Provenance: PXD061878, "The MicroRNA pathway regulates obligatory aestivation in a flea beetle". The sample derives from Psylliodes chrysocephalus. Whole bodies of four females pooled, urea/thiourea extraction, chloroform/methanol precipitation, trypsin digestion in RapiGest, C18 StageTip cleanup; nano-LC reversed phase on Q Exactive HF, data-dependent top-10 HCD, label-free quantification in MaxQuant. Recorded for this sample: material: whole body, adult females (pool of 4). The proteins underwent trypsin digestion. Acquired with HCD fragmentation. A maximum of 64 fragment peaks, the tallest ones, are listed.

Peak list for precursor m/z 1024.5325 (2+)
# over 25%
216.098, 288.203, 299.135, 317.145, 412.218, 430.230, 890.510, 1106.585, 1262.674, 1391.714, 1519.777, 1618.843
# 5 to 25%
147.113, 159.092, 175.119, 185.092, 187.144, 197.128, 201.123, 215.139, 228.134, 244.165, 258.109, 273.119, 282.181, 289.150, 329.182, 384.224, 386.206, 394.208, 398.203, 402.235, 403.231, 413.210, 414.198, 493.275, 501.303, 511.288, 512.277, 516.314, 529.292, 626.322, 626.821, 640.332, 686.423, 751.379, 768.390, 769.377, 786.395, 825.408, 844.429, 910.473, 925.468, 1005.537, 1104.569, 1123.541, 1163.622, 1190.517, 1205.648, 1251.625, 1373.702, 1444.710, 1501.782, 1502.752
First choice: TNTIVQEGVTDGFGIIDIR [0.99]
PTMs: none
Precursor error: -4.0 ppm
Matched intensity: 84%
Bond coverage: 15 of 18
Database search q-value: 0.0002
Source protein: Phenoloxidase-activating factor 2 (PSYICH_LOCUS8961, A0A9P0GCY6)
Protein's organism: Psylliodes chrysocephalus
Residues the ladder does not order: T1-N2, G12-F13, G14-I15
Ions assigned: 288.203 -> y2, 317.145 -> b3, 1262.674 -> y12, 1106.585 -> y10, 890.510 -> y8, 412.218 -> b4-H2O, 299.135 -> b3-H2O, 1618.843 -> y15, 1519.777 -> y14, 1391.714 -> y13, 216.098 -> b2, 430.230 -> b4, 1502.752 -> y14-NH3, 175.119 -> y1, 403.231 -> y3, 686.423 -> y6, 1005.537 -> y9, 511.288 -> b5-H2O, 516.314 -> y4, 1205.648 -> y11, 228.134 -> VQ internal, 215.139 -> TI internal, 402.235 -> a4, 187.144 -> TI-CO internal, 1373.702 -> y13-H2O, 197.128 -> TI-H2O internal, 414.198 -> VQEG internal, 386.206 -> y3-NH3, 512.277 -> b5-NH3, 786.395 -> b7, 925.468 -> b9-NH3, 329.182 -> NTI internal, 769.377 -> b7-NH3, 768.390 -> b7-H2O, 751.379 -> y14-H2O²⁺, 289.150 -> a3, 640.332 -> b6-NH3, 201.123 -> VT internal, 825.408 -> b8-H2O, 258.109 -> QE internal